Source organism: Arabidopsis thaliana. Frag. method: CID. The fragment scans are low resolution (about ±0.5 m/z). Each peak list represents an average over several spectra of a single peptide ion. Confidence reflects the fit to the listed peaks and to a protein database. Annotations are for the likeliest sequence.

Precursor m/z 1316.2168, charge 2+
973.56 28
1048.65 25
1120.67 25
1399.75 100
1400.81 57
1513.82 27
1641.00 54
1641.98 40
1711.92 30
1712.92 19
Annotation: 1399.75 = y(14), 1641.00 = y(17), 1711.92 = y(18), 1048.65 = b(8), 973.56 = b(7)-H2O, 1400.81 = y(14) M+1, 1641.98 = y(17) M+1, 1712.92 = y(18) M+1
Interpretation: (+304.21)-ALC(+57.02)GLTAGAIGAC(+57.02)VGSPADLALIR
Est. probability: 0.60
Next best: none found